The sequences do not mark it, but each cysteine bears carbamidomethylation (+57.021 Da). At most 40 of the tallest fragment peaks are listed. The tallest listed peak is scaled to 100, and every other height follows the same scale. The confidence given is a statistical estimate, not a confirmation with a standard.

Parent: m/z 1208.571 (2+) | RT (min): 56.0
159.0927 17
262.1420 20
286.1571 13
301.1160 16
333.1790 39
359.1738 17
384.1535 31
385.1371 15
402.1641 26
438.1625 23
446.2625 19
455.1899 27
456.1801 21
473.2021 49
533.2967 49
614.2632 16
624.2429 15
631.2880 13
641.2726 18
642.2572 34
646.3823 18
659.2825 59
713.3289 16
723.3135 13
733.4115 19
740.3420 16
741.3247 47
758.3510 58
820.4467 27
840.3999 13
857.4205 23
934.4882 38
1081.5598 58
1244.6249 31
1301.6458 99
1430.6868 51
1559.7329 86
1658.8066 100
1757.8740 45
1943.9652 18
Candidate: ANDTAWVVEEGYFNSSLSLADK (0.99)
Modified residues: none; Formula: C107H158N26O38; Monoisotopic mass: 2415.1230 Da; Source protein: Arrestin domain-containing protein 1 (ARRDC1, Q8N5I2); Residues: 55-76; Protein's organism: Homo sapiens; Order taken from the database: A1-D3, D21-K22
Assignments: 159.0927 [imm W] | 262.1420 [y2] | 286.1571 [WV internal] | 301.1160 [b3] | 333.1790 [y3] | 359.1738 [TAW internal] | 384.1535 [b4-H2O] | 385.1371 [b4-NH3] | 402.1641 [b4] | 446.2625 [y4] | 455.1899 [b5-H2O] | 456.1801 [b5-NH3] | 473.2021 [b5] | 533.2967 [y5] | 631.2880 [a6] | 641.2726 [b6-H2O] | 642.2572 [b6-NH3] | 646.3823 [y6] | 659.2825 [b6] | 733.4115 [y7] | 740.3420 [b7-H2O] | 741.3247 [b7-NH3] | 758.3510 [b7] | 820.4467 [y8] | 840.3999 [b8-NH3] | 857.4205 [b8] | 934.4882 [y9] | 1081.5598 [y10] | 1244.6249 [y11] | 1301.6458 [y12] | 1430.6868 [y13] | 1559.7329 [y14] | 1658.8066 [y15] | 1757.8740 [y16] | 1943.9652 [y17]

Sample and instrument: Source species: Homo sapiens. Digestion of the proteins employed trypsin. Peptide fragmentation: HCD.